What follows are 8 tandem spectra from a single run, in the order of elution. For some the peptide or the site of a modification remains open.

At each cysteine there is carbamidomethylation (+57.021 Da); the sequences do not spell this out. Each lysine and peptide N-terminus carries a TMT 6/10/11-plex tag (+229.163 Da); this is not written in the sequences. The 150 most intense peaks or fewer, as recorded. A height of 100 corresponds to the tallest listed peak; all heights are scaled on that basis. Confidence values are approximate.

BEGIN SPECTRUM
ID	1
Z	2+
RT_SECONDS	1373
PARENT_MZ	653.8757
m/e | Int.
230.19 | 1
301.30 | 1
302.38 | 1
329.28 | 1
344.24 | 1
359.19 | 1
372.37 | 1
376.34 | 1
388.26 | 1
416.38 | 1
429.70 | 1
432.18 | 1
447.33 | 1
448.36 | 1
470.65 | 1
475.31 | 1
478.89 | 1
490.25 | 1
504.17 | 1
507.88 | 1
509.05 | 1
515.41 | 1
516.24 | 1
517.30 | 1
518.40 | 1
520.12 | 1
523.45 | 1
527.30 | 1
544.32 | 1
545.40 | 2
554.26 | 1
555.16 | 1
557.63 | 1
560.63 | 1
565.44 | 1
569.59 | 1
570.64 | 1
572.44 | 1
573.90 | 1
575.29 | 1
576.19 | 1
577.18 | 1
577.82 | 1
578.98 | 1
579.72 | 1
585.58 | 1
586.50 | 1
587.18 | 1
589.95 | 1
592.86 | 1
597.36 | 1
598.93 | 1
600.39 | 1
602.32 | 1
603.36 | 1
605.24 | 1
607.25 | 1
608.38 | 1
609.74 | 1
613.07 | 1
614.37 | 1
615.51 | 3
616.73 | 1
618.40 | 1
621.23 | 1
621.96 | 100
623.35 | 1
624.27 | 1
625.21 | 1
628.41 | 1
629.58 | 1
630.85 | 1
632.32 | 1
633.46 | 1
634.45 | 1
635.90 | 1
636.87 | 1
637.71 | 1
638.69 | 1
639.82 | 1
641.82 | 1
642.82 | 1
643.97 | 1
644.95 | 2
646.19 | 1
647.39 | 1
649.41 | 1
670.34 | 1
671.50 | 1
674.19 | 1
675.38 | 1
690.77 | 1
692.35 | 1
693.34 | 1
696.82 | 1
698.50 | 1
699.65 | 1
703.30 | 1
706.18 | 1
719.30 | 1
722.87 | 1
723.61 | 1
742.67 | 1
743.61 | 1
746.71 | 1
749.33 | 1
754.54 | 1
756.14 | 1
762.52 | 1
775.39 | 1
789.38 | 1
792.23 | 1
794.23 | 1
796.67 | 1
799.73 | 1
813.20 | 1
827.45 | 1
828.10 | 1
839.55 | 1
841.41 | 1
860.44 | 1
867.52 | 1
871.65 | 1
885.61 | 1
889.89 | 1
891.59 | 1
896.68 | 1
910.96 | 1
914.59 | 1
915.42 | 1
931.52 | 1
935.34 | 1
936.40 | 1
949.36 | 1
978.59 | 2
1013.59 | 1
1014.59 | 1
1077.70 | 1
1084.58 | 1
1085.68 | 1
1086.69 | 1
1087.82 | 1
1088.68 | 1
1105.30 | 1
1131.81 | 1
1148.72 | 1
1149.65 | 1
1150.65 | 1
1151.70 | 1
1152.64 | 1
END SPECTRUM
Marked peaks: 615.51 [y4]
Leading candidate: VSEM[Oxidation]PAAK (90%)

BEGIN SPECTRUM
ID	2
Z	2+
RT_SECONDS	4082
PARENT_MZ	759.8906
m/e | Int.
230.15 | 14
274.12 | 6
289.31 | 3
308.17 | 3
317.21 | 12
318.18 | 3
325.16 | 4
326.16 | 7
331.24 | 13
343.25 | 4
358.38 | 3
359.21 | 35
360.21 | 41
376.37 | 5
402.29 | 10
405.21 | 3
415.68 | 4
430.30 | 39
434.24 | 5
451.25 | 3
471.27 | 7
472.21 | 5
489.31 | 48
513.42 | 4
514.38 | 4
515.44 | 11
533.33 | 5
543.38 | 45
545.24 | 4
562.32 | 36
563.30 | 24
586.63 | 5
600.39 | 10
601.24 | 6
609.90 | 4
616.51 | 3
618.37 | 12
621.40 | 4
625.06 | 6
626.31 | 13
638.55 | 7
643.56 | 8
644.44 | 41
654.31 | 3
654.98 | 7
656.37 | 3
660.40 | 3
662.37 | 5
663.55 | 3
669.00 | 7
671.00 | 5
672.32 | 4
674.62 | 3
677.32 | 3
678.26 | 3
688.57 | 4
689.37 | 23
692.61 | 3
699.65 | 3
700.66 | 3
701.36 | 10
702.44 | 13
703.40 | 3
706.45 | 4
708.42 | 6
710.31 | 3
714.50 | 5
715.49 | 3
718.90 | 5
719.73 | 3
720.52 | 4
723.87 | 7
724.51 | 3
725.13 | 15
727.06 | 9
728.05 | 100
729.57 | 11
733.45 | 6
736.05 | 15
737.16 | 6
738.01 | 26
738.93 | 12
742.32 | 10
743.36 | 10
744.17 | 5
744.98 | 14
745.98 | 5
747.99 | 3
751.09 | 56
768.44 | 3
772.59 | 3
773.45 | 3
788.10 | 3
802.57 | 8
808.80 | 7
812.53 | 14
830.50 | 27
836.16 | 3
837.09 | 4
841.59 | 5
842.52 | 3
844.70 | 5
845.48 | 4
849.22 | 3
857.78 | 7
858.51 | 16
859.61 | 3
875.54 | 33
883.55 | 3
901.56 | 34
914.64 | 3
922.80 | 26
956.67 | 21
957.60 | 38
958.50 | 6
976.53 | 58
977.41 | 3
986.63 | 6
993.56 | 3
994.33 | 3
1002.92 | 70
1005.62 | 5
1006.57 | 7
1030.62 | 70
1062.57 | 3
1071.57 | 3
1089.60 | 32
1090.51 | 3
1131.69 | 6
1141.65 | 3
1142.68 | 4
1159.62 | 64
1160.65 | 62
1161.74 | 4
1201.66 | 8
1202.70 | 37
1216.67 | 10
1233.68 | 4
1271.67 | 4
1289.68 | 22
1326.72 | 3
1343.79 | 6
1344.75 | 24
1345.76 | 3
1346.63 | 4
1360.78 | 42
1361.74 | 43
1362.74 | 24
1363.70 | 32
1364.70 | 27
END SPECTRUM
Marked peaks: 360.21 [y3 +GQR]; 489.31 [y4 +E]; 618.37 [y5 +E]; 689.37 [y6 +A]; 875.54 [y7 +W]; 976.53 [y8 +T]; 1089.60 [y9 +L]; 1160.65 [y10 +A]; 359.21 [b1 +E]; 430.30 [b2 +A]; 543.38 [b3 +L]; 644.44 [b4 +T]; 830.50 [b5 +W]; 901.56 [b6 +A]; 1030.62 [b7 +E]; 1159.62 [b8 +E]; 1216.67 [b9 +G]; 1344.75 [b10 +Q]; 343.25 [y3-NH3]; 471.27 [y4-H2O]; 600.39 [y5-H2O]; 672.32 [y6-NH3]; 858.51 [y7-NH3]; 1071.57 [y9-H2O]; 626.31 [b4-H2O]; 812.53 [b5-H2O]; 883.55 [b6-H2O]; 1141.65 [b8-H2O]; 1326.72 [b10-H2O]; 331.24 [a1]; 402.29 [a2]; 515.44 [a3]; 616.51 [a4]; 751.09 [precursor-H2O++]; 859.61 [y7-NH3 isotope]; 977.41 [y8 isotope]; 1090.51 [y9 isotope]; 1161.74 [y10 isotope]; 1345.76 [b10 isotope]
Leading candidate: EALTWAEEGQR (99%)

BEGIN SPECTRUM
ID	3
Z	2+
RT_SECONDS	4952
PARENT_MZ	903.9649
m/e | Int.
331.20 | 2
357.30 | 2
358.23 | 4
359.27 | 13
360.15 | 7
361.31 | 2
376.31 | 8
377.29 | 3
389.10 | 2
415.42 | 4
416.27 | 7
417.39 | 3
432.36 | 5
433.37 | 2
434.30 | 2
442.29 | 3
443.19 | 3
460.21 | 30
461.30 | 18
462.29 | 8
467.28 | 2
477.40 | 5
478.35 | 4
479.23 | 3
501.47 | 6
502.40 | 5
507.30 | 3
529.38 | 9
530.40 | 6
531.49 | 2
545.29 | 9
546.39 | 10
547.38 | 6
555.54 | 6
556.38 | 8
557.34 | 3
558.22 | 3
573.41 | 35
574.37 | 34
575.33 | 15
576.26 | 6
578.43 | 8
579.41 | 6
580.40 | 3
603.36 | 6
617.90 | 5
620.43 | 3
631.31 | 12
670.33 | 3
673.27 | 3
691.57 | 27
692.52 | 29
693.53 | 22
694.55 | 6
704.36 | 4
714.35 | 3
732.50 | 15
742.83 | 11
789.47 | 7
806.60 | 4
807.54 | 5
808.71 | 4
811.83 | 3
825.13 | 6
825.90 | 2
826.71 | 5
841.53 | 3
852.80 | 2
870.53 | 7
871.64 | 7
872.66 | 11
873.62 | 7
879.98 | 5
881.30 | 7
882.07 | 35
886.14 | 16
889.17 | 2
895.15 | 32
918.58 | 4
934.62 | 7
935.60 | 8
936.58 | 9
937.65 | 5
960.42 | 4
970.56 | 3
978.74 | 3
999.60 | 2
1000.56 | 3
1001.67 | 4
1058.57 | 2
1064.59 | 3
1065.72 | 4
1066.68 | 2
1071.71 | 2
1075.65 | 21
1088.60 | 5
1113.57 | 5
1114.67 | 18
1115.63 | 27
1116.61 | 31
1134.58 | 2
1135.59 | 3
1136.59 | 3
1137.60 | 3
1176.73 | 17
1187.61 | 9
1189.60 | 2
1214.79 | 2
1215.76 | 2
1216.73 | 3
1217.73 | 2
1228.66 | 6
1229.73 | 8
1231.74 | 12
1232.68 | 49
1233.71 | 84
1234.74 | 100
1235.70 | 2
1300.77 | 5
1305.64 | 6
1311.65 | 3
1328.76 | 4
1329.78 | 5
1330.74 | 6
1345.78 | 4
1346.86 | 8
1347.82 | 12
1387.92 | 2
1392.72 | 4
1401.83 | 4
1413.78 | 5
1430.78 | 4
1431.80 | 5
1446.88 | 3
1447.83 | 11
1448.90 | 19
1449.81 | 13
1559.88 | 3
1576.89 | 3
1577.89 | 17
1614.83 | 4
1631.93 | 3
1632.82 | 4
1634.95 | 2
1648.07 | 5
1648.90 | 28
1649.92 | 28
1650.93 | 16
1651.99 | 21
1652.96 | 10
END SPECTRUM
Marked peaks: 507.30 [y5]; 620.43 [y6 +L]; 1075.65 [y10]; 1176.73 [y11 +T]; 1305.64 [y12 +E]; 1392.72 [y13 +S]; 358.23 [b1 +Q]; 631.31 [b4 +GSE]; 732.50 [b5 +T]; 1088.60 [b8 +PMQ]; 1187.61 [b9 +V]; 1300.77 [b10 +L]; 1401.83 [b11 +T]; 1632.82 [b14 +GSS]; 331.20 [y3-H2O]; 1058.57 [y10-NH3]; 529.38 [y10-H2O++]; 714.35 [b5-H2O]; 1614.83 [b14-H2O]; 704.36 [a5]; 895.15 [precursor-H2O++]
Leading candidate: QGSETPMQVLTGSSR (90%)

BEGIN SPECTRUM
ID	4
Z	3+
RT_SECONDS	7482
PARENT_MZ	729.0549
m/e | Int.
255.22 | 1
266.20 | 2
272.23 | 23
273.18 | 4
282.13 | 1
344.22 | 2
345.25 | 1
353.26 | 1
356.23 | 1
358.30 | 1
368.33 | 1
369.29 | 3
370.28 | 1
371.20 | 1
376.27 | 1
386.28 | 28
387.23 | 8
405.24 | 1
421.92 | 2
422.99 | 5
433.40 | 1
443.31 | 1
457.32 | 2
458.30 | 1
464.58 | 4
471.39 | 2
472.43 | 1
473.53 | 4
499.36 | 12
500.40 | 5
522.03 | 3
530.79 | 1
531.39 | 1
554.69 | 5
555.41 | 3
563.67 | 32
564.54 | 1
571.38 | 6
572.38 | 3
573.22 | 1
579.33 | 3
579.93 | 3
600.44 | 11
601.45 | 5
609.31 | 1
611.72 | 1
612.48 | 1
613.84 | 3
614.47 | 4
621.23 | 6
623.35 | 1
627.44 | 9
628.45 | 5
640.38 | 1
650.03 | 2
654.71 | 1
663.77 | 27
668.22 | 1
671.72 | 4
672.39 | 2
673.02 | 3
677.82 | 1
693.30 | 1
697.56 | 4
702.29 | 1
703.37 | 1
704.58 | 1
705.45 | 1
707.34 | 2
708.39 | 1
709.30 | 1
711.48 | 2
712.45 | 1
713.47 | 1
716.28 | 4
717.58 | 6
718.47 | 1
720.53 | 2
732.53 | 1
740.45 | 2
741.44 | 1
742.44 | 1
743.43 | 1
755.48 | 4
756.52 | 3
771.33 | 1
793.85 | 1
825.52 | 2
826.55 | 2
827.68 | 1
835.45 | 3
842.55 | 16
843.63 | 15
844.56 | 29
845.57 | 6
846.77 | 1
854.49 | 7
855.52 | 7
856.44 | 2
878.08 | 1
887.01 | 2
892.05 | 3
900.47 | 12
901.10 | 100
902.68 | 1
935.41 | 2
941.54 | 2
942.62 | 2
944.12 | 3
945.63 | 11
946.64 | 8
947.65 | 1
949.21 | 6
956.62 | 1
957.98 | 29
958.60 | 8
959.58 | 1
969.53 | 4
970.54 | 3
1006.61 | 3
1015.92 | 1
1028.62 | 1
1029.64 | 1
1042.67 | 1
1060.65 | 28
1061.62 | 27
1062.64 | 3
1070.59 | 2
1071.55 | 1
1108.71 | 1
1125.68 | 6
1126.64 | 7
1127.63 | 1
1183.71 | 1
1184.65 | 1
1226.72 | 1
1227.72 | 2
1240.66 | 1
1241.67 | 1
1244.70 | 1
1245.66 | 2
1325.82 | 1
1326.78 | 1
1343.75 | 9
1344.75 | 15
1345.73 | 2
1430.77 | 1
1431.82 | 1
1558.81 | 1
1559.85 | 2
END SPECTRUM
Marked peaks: 272.23 [y2 +PR]; 386.28 [y3 +N]; 499.36 [y4 +I]; 627.44 [y5 +Q]; 755.48 [y6 +Q]; 842.55 [y7 +S]; 941.54 [y8 +V]; 1125.68 [y10 +PS]; 563.67 [y10++]; 600.44 [b3 +QLE]; 844.56 [b5 +ML]; 945.63 [b6 +T]; 1060.65 [b7 +D]; 579.33 [b8++ +P]; 1343.75 [b10 +SV]; 900.47 [b14++]; 957.98 [b15++ +N]; 369.29 [y3-NH3]; 663.77 [b10-H2O++]; 370.28 [y3-NH3 isotope]; 387.23 [y3 isotope]; 500.40 [y4 isotope]; 601.45 [b3 isotope]; 628.45 [y5 isotope]; 845.57 [b5 isotope]; 942.62 [y8 isotope]; 946.64 [b6 isotope]
Leading candidate: QLEMLTDPSVSQQINPR (99%)

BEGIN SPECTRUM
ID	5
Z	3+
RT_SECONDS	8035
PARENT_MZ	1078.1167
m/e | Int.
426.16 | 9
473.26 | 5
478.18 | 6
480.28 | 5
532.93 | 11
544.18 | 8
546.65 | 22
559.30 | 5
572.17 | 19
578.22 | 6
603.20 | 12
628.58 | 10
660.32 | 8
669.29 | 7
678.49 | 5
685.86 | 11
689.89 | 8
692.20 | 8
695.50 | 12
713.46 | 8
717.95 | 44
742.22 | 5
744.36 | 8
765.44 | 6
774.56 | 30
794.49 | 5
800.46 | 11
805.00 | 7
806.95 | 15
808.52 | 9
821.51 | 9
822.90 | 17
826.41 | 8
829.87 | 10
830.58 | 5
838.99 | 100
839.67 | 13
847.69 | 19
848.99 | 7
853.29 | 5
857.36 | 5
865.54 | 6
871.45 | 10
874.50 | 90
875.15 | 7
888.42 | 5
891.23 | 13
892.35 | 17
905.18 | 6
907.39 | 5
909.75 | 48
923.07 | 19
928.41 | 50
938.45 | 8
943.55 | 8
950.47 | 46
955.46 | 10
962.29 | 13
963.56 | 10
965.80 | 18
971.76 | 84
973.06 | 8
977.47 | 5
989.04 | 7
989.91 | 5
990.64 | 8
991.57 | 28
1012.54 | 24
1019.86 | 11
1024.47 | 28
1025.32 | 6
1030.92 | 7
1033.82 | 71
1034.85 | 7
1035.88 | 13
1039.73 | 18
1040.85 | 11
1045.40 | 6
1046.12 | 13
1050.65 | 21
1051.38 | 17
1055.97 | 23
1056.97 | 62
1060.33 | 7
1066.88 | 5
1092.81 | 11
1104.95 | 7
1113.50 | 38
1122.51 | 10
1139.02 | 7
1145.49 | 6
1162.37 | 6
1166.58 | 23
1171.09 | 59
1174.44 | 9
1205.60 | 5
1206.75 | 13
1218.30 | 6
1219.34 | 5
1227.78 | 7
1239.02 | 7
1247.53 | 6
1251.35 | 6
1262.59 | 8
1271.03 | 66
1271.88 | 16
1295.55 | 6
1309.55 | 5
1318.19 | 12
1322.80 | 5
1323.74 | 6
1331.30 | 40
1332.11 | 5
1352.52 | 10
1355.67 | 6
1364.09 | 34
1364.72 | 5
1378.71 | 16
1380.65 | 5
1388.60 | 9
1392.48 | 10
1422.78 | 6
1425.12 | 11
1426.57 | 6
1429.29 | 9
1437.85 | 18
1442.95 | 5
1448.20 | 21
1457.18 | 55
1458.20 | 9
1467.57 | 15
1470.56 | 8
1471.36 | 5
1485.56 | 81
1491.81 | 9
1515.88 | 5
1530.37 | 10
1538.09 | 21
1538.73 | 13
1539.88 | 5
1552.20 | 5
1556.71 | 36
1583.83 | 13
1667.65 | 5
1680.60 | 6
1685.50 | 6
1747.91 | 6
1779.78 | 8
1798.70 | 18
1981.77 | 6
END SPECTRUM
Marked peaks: 692.20 [y6]; 821.51 [y7 +E]; 892.35 [y8 +A]; 1122.51 [y10 +DD]; 1251.35 [y11 +E]; 1388.60 [y12 +H]; 1485.56 [y13 +P]; 1556.71 [y14 +A]; 1685.50 [y15 +E]; 1798.70 [y16 +L]; 963.56 [y25+++]; 808.52 [b5]; 955.46 [b6 +F]; 546.65 [b7++ +H]; 1205.60 [b8 +L]; 603.20 [b8++]; 660.32 [b9++ +N]; 717.95 [b10++ +D]; 774.56 [b11++ +L]; 838.99 [b12++ +E]; 1747.91 [b13 +A]; 874.50 [b13++]; 923.07 [b14++ +P]; 1981.77 [b15 +H]; 991.57 [b15++]; 1055.97 [b16++ +E]; 1113.50 [b17++ +D]; 1171.09 [b18++ +D]; 1206.75 [b19++ +A]; 1271.03 [b20++ +E]; 1364.09 [b22++ +GE]; 909.75 [b22+++]; 1392.48 [b23++ +G]; 1457.18 [b24++ +E]; 971.76 [b24+++]; 1033.82 [b25+++ +W]; 1667.65 [y15-H2O]; 938.45 [b6-NH3]; 1448.20 [b24-H2O++]
Leading candidate: DMM[Oxidation]ANFHLNDLEAPHEDDAEGEGEWD (60%); alternatively DM[Oxidation]MANFHLNDLEAPHEDDAEGEGEWD (40%)

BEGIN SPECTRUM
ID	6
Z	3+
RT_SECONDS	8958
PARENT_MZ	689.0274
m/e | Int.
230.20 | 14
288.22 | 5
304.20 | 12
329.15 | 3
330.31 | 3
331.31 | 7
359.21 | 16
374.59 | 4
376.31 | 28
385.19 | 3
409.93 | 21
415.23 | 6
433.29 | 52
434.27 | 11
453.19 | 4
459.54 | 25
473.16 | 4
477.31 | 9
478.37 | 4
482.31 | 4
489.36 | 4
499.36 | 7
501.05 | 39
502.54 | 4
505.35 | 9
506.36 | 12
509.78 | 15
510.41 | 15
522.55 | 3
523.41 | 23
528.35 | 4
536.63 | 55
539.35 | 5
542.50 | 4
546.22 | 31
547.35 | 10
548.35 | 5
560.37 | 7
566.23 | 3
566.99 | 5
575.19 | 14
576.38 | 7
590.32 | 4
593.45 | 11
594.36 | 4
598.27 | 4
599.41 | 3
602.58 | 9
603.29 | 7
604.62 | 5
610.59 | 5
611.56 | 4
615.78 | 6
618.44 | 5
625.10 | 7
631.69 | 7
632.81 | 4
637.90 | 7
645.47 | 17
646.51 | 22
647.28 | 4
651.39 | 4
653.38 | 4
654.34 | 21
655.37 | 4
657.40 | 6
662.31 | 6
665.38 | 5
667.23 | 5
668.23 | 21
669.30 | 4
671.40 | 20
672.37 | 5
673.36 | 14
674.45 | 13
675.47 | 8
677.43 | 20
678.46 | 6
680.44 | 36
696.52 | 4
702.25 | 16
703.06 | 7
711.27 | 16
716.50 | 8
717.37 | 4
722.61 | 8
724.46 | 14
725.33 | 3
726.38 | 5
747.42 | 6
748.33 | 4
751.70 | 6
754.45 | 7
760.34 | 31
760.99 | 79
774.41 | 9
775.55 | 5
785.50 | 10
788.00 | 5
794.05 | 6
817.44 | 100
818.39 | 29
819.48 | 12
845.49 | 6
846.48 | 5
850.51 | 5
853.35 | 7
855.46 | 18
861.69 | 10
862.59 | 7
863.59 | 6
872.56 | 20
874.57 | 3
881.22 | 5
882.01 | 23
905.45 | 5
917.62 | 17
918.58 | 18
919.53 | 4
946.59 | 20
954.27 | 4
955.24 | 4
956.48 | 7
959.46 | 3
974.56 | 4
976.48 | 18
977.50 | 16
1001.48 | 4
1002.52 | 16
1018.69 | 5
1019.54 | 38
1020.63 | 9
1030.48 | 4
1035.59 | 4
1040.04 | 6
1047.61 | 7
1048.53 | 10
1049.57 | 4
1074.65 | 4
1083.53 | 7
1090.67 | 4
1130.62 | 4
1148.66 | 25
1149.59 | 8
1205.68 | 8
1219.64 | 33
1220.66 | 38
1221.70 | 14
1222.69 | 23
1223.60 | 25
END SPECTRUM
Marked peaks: 304.20 [y2 +ER]; 433.29 [y3 +E]; 546.22 [y4 +L]; 645.47 [y5 +V]; 774.41 [y6 +E]; 976.48 [y8 +DS]; 1047.61 [y9 +A]; 1148.66 [y10 +T]; 575.19 [y10++]; 724.46 [y13++ +EAV]; 329.15 [b1 +V]; 618.44 [b4 +FAA]; 747.42 [b5 +E]; 917.62 [b7 +AV]; 1018.69 [b8 +T]; 509.78 [b8++]; 646.51 [b11++ +ADS]; 711.27 [b12++ +E]; 501.05 [b8-H2O++]; 536.63 [b9-H2O++]; 872.56 [b15-H2O++]; 760.34 [b13++ or y14++]; 434.27 [y3 isotope]; 775.55 [y6 isotope]; 1149.59 [y10 isotope]
Leading candidate: VFAAEAVTADSEVLEER (99%)

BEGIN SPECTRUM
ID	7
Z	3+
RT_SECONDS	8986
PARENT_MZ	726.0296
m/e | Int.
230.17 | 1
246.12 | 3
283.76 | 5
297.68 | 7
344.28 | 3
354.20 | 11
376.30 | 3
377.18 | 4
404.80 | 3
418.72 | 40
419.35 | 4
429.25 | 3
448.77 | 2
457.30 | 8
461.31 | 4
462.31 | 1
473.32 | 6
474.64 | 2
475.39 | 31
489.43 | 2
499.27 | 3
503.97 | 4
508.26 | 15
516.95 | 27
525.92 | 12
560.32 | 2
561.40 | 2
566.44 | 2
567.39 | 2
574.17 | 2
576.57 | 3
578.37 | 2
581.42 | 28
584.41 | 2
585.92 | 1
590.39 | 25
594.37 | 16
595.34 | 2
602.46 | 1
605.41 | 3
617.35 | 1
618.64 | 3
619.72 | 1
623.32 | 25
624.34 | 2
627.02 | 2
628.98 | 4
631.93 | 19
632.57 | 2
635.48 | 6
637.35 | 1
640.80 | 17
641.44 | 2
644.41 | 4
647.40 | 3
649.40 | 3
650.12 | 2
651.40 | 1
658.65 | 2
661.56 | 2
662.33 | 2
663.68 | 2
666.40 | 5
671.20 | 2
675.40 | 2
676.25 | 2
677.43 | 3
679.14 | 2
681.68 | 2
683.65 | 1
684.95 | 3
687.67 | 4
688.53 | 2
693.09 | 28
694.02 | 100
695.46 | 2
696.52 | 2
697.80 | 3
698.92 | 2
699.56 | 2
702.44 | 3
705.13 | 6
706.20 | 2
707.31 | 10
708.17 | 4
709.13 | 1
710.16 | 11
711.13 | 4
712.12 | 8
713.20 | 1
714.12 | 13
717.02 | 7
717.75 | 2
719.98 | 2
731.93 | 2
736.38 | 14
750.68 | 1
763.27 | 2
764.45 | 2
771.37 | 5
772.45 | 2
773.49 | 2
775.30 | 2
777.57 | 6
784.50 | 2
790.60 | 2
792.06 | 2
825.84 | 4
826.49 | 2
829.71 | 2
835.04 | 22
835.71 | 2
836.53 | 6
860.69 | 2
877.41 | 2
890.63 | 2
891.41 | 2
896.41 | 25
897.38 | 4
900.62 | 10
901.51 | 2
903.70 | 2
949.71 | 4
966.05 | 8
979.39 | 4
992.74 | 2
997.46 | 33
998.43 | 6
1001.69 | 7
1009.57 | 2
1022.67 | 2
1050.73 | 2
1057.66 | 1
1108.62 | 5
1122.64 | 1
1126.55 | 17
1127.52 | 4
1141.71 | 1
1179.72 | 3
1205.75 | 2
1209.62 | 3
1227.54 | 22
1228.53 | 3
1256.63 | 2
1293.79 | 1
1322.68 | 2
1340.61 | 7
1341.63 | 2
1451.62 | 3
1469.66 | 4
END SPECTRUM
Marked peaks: 246.12 [y2 +AR]; 377.18 [y3 +M]; 508.26 [y4 +M]; 623.32 [y5 +D]; 736.38 [y6 +L]; 896.41 [y7 +C]; 997.46 [y8 +T]; 499.27 [y8++]; 1126.55 [y9 +E]; 1227.54 [y10 +T]; 1340.61 [y11 +L]; 1469.66 [y12 +E]; 344.28 [b1 +N]; 457.30 [b2 +L]; 594.37 [b3 +H]; 297.68 [b3++]; 354.20 [b4++ +L]; 836.53 [b5 +E]; 418.72 [b5++]; 949.71 [b6 +L]; 475.39 [b6++]; 1050.73 [b7 +T]; 525.92 [b7++]; 1179.72 [b8 +E]; 590.39 [b8++]; 640.80 [b9++ +T]; 777.57 [b11++ +CL]; 835.04 [b12++ +D]; 900.62 [b13++ +M]; 966.05 [b14++ +M]; 1001.69 [b15++ +A]; 1451.62 [y12-H2O]; 516.95 [b7-H2O++]; 581.42 [b8-H2O++]; 631.93 [b9-H2O++]; 712.12 [b10-H2O++]; 429.25 [a2]; 595.34 [b3 isotope]; 624.34 [y5 isotope]; 897.38 [y7 isotope]; 998.43 [y8 isotope]; 1127.52 [y9 isotope]; 1228.53 [y10 isotope]; 1341.63 [y11 isotope]
Leading candidate: NLHLELTETCLDMMAR (99%)

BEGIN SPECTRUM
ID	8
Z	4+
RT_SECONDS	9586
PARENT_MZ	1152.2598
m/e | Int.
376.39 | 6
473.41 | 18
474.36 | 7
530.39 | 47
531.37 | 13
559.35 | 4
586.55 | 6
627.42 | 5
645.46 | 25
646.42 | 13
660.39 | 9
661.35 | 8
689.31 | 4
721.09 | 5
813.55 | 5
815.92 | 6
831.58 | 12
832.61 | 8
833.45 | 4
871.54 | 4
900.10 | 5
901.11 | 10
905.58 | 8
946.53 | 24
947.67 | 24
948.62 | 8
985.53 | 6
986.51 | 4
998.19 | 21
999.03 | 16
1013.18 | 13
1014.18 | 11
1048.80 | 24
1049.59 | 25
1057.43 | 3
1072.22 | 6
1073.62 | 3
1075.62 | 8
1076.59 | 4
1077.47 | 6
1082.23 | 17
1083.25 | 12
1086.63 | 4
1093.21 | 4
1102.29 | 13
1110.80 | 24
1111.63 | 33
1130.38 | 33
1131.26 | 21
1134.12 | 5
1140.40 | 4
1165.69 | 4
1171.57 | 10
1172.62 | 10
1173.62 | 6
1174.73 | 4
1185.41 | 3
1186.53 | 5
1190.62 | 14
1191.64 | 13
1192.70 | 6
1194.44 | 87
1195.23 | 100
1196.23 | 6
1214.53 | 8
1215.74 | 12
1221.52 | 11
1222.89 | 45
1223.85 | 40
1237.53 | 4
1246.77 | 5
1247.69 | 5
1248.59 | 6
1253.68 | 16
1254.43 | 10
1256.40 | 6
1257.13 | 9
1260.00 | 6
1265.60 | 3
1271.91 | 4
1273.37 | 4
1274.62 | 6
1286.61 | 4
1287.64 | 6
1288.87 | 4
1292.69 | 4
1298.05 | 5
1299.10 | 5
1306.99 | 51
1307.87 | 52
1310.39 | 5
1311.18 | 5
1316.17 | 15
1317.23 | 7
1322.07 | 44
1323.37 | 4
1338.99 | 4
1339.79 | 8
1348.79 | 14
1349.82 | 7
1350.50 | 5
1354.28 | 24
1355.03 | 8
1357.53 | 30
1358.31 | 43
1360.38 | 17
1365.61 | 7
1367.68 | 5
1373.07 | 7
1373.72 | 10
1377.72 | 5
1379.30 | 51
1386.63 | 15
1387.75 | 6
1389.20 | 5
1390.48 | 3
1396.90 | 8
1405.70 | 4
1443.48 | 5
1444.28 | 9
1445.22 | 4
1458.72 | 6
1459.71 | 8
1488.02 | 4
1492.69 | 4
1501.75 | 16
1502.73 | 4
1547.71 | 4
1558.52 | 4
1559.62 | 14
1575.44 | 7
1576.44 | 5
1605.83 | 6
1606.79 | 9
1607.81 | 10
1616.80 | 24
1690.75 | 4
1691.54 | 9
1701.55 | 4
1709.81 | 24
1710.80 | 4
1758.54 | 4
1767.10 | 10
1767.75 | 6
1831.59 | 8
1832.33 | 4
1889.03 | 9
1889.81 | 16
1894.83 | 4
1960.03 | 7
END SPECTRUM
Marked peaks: 376.39 [y1 +K]; 473.41 [y2 +P]; 530.39 [y3 +G]; 645.46 [y4 +D]; 831.58 [y5 +W]; 946.53 [y6 +D]; 1075.62 [y7 +E]; 1190.62 [y8 +D]; 1606.79 [y11 +DDW]; 998.19 [y15++]; 1082.23 [y17++ +PA]; 1110.80 [y18++ +G]; 559.35 [b3 +NTN]; 660.39 [b4 +T]; 871.54 [b6 +PN]; 985.53 [b7 +N]; 1171.57 [b8 +W]; 1286.61 [b9 +D]; 1458.72 [b11 +TA]; 1605.83 [b12 +F]; 1013.18 [b16++]; 1048.80 [b17++ +A]; 1130.38 [b18++ +Y]; 1194.44 [b19++ +Q]; 1222.89 [b20++ +G]; 1306.99 [b22++ +PA]; 1357.53 [b23++ +T]; 627.42 [y4-H2O]; 813.55 [y5-H2O]; 1172.62 [y8-H2O]; 474.36 [y2 isotope]; 646.42 [y4 isotope]; 832.61 [y5 isotope]; 986.51 [b7 isotope]; 1076.59 [y7 isotope]; 1191.64 [y8 isotope]
Leading candidate: NTNTPNNWDTAFGHPQAYQGPATGDDDDWDEDWDGPK (99%)

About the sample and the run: The sample was prepared from Homo sapiens. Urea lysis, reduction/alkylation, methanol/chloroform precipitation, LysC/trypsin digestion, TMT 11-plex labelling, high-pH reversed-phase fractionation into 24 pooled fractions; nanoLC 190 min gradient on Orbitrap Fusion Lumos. Recorded for this sample: run type: fraction series; strain: Jurkat; material: cells; health: T-cell acute lymphoblastic leukemia cell line; time: 4 hours; tmt channels: vehicle (DMSO) x3, ALV1 1 µM, ALV2 1 µM; fraction: 22. The proteins had been digested by trypsin. Data were collected with CID fragmentation on Orbitrap Fusion Lumos. Low-resolution MS/MS; allow 0.5 m/z on fragment masses.